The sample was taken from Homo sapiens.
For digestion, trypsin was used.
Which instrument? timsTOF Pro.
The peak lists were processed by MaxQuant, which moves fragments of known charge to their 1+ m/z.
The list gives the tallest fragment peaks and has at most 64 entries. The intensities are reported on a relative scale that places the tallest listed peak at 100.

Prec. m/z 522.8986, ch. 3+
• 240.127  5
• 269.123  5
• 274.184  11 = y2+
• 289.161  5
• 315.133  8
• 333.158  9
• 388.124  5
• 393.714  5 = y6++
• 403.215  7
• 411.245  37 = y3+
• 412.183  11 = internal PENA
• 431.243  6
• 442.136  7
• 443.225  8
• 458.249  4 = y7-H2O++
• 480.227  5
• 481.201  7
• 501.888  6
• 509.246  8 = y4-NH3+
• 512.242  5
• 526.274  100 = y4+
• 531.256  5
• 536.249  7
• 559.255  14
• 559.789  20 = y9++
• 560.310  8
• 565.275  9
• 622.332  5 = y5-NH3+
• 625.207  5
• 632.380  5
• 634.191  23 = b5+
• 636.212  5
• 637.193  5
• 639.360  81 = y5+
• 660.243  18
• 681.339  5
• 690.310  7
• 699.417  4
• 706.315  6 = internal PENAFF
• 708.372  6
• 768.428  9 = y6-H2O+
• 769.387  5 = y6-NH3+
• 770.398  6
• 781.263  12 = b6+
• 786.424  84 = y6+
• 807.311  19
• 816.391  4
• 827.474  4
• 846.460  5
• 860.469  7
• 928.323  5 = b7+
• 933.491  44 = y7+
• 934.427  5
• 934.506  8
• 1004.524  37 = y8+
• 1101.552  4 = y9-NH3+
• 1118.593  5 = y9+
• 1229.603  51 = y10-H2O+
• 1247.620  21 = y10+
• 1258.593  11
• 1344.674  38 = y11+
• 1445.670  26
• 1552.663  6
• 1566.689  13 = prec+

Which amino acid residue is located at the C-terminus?
R, arginine.

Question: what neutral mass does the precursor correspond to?
1565.674 Da, calculated as (m/z − 1.00728) × 3.

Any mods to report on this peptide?
Yes - cysteinylation on C1.

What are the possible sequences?
C[Cysteinyl]PENAFFLDHVR, strong

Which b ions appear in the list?
b5, b6 and b7.

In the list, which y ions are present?
y2, y3, y4, y5, y6, y7, y8, y9, y10 and y11.

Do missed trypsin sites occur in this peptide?
Count: 0.